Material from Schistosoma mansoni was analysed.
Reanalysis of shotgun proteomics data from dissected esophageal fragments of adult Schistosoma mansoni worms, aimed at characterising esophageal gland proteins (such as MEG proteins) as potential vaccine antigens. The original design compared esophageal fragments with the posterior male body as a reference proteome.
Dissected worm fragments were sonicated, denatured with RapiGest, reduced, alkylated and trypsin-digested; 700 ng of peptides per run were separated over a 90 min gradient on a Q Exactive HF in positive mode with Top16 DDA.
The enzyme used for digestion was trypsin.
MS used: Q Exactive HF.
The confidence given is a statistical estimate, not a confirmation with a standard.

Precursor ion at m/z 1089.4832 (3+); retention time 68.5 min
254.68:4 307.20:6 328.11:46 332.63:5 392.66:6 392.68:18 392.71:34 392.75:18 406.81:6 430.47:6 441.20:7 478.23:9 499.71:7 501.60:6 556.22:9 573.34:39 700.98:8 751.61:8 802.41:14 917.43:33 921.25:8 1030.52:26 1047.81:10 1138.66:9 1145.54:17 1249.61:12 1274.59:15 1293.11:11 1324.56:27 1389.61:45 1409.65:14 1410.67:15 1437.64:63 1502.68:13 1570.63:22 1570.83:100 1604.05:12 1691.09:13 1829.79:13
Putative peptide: IIGNINDHDC(cam)DGIPDDIDEDIDNDGLLDR [fairly confident]
Theoretical neutral mass: 3265.4317 Da | Bond coverage: 10 of 28 | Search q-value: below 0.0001 | Neutral mass: 3265.428 Da | Order not shown by the fragments: I1-G12, P14-D16, N23-D24, G25-R29
Assignments:
573.34,y5
802.41,y7 +ND
917.43,y8 +D
1030.52,y9 +I
1145.54,y10 +D
1274.59,y11 +E
1389.61,y12 +D
1502.68,y13 +I
1829.79,y16 +PDD
1324.56,b12
1437.64,b13 +I
1409.65,a13
328.11,internal PDD
441.20,internal IPDD
556.22,internal PDDID
1410.67,a13+i